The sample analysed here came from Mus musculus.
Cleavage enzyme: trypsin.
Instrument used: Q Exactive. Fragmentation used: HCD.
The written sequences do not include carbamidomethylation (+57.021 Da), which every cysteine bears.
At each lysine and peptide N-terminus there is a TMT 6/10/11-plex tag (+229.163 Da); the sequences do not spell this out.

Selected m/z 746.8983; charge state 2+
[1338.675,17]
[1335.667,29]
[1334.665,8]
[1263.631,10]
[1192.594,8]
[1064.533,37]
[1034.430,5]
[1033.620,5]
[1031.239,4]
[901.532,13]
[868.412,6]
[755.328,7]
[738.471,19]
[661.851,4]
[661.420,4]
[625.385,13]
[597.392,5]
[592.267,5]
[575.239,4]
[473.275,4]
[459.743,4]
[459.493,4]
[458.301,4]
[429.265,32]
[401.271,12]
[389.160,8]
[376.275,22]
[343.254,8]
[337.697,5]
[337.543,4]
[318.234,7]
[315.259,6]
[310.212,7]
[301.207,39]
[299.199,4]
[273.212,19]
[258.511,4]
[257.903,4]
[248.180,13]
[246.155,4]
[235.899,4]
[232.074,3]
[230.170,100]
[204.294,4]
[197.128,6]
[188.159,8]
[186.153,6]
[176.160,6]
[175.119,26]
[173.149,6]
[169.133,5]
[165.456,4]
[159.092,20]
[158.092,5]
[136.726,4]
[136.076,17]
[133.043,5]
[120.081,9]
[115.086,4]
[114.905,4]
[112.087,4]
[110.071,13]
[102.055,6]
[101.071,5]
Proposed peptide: AQPVLYWCAR
Confidence: 99%
Modifications: only the fixed ones | Molecular formula: C66[13C]4H106N17[15N]O16S | Calculated monoisotopic mass: 1491.7859 Da | Mass error: -2.6 ppm | Bonds covered: 7 of 9 | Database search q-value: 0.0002 | Organism: Mus musculus | Order not shown by the fragments: P3-V4, W7-C8
Peak annotations: y1+ = 175.119 | y2+ = 246.155 | y4+ = 592.267 | y5+ = 755.328 | y6+ = 868.412 | y8+ = 1064.533 | y9+ = 1192.594 | b1+ = 301.207 | b2+ = 429.265 | b4+ = 625.385 | b5+ = 738.471 | b6+ = 901.532 | y1-NH3+ = 158.092 | y3-NH3+ = 389.160 | y4-NH3+ = 575.239 | a1+ = 273.212 | a2+ = 401.271 | a4+ = 597.392 | int(PV-CO) = 169.133 | int(PV) = 197.128 | int(CA) = 232.074 | int(PVL) = 310.212 | int(PVLY) = 473.275 | imm(Q) = 101.071 | imm(R-NH3) = 112.087 | imm(C(cam)) = 133.043 | imm(Y) = 136.076 | imm(W) = 159.092 | whole tag = 230.170